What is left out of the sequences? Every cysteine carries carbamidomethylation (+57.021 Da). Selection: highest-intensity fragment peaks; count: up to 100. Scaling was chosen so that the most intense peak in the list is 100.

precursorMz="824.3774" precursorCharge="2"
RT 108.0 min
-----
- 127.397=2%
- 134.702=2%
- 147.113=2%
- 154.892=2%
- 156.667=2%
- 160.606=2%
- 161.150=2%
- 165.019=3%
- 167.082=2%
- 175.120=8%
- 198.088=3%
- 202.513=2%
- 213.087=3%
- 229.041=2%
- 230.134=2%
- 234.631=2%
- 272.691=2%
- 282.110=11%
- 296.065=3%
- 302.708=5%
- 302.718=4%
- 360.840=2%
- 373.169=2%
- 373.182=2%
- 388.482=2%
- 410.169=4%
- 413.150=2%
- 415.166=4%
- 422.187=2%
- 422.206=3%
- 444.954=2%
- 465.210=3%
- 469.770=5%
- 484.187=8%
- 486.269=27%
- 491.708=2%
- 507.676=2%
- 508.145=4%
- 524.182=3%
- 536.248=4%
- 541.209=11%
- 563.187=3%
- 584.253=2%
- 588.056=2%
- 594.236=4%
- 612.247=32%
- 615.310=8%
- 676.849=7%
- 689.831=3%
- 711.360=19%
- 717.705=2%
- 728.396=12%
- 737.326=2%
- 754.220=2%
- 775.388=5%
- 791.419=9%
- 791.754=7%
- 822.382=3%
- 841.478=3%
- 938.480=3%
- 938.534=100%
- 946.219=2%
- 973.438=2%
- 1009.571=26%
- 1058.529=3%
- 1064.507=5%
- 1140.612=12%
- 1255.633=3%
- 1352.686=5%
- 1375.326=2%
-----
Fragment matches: 938.534 is y8, 612.247 is b7-98, 486.269 is y4, 1009.571 is y9, 728.396 is y6, 1140.612 is y10, 541.209 is b6-98, 175.120 is y1, 615.310 is y5, 676.849 is y12(2+), 469.770 is y8(2+), 775.388 is parent-98(2+), 1352.686 is y12, 1064.507 is b11-98, 415.166 is internal PDMA, 508.145 is b5, 410.169 is b5-98, 213.087 is internal PD, 1255.633 is y11, 198.088 is b3-98, 841.478 is y7, 822.382 is b9-98, 296.065 is b3
Candidates, best first:
  GAS[+79.9663]PDMAPILEPVDR (99%)
Mods: phosphorylation on S3
Elemental formula: C67H111N18O26PS
Theoretical neutral mass: 1646.7375 Da
Mass error: +1.7 ppm
Share of listed intensity explained: 65%
Bonds covered: 10 of 14
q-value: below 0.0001
From protein: Protein prune homolog 2 (PRUNE2, Q8WUY3)
Residues: 2209-2223
Neutral mass: 1646.740 Da

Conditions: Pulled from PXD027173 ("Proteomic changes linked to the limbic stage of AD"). Species sampled: Homo sapiens. Recorded for this sample: material: brain tissue, perirhinal cortex; clinical group: Alzheimer's disease (Braak stage III-IV); extract: Fe(III)-IMAC phosphopeptide enrichment. Enzymatic digestion was performed using trypsin. These are HCD spectra acquired on Q Exactive HF.